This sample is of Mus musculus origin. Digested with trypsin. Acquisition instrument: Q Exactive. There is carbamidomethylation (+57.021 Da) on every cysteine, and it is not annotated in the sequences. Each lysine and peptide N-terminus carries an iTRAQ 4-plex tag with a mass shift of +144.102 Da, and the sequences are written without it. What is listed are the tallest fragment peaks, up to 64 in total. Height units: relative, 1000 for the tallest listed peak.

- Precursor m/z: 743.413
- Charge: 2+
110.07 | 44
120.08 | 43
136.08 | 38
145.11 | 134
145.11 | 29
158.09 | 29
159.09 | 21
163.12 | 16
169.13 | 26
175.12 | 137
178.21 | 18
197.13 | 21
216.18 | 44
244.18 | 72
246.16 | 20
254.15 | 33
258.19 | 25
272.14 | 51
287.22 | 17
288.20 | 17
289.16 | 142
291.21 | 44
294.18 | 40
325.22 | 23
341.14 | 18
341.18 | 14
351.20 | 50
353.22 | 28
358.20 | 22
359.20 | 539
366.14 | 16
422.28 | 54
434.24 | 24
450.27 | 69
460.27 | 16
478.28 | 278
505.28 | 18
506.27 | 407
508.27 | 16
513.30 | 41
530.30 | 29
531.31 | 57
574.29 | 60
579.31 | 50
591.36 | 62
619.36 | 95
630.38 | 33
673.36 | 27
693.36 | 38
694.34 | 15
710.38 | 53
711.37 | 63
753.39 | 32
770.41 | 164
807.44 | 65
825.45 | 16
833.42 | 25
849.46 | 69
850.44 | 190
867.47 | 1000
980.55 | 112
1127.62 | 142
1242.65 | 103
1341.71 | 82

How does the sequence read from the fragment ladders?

A neutral mass of 1484.811 Da follows from the precursor at m/z 743.413 with charge 2+.

From a start of water plus a proton (19.018), the y ions read from the C-terminal end:
y1 175.12: +156.10 = R
y2 289.16: +114.04 = N
y? 574.29: +285.13 = a gap that may be E + R, or V + W (this step gives no order)
y? 673.36: +99.07 = V
y? 770.41: +97.05 = P
y? 867.47: +97.06 = P
y? 980.55: +113.08 = L/I
y? 1127.62: +147.07 = F
y? 1242.65: +115.03 = D
The whole peptide (MH+) lies 243.17 above the last y ion, matching V with the terminal +144.10

The b ladder begins at 1.007 (a proton) and is read from the N-terminus:
b1 244.18: +243.17 = V with the terminal +144.10
b2 359.20: +115.02 = D
b3 506.27: +147.07 = F
b4 619.36: +113.09 = L/I

Together the steps give VDFLPPV<285.13>NR, with each open stretch written as its mass. L = Leu or Ile.

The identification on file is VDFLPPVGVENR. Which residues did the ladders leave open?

- GVE: calculated 285.132, observed 285.13
Whole peptide: calculated 1484.811 Da, measured 1484.811.

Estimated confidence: 99%
Peak labels: 175.12 [y1], 289.16 [y2], 574.29 [y5], 673.36 [y6], 770.41 [y7], 867.47 [y8], 434.24 [y8^2], 980.55 [y9], 1127.62 [y10], 1242.65 [y11], 244.18 [b1], 359.20 [b2], 506.27 [b3], 619.36 [b4], 158.09 [y1-NH3], 272.14 [y2-NH3], 753.39 [y7-NH3], 849.46 [y8-H2O], 850.44 [y8-NH3], 216.18 [a1], 478.28 [a3], 591.36 [a4], 169.13 [int. PV-CO], 197.13 [int. PV], 254.15 [int. PVG], 294.18 [int. PPV], 351.20 [int. PPVG], 353.22 [int. PVGV], 450.27 [int. PPVGV], 579.31 [int. PPVGVE], 120.08 [immonium F], 145.11 [whole tag]